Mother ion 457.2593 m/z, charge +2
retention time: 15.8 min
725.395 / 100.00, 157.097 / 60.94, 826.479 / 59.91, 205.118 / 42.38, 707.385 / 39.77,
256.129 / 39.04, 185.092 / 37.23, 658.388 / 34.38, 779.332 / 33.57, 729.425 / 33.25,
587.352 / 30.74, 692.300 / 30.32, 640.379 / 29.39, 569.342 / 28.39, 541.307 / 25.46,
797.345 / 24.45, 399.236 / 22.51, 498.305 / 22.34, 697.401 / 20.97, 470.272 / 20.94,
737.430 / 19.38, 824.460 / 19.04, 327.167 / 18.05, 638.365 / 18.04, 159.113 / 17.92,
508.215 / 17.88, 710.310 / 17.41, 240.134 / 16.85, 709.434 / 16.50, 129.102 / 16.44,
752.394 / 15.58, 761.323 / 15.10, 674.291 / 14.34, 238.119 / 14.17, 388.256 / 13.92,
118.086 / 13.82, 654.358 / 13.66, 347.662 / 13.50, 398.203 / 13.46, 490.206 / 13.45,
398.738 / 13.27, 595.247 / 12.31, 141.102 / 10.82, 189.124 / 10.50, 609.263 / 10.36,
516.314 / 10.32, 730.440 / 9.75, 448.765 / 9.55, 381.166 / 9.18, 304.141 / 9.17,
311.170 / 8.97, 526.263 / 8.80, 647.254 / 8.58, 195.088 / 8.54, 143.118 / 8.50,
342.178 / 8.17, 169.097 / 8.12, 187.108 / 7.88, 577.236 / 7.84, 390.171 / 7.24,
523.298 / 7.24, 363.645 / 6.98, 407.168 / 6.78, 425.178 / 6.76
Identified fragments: 141.102 is PA-CO internal, 157.097 is a2, 169.097 is PA internal, 185.092 is b2, 189.124 is y2, 238.119 is b3-H2O, 240.134 is PAA internal, 256.129 is b3, 311.170 is PAAA internal, 327.167 is b4, 342.178 is AAAQ internal, 388.256 is y4, 398.203 is b5, 399.236 is AAQK internal, 516.314 is y5, 526.263 is b6, 587.352 is y6, 654.358 is b7, 658.388 is y7, 697.401 is a8, 707.385 is b8-H2O, 725.395 is b8, 729.425 is y8, 824.460 is b9, 826.479 is y9
Candidate: SPAAAQKAVA (prob. 99%)
Mods: none
Elemental formula: C39H68N12O13
Monoisotopic mass: 912.5029 Da
Error: +1.3 ppm
Backbone bonds with an ion: 9 of 9
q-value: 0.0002
Protein's organism: Homo sapiens
Residues whose order the peaks leave open: none

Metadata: The analysed material came from Homo sapiens. Recorded for this sample: material: primary tumor tissue (colon); clinical group: colorectal adenocarcinoma; extract: HLA class I peptides (W6/32 immunoprecipitation). No digest: the peptides were measured without adding a protease. The instrument was Orbitrap Ascend.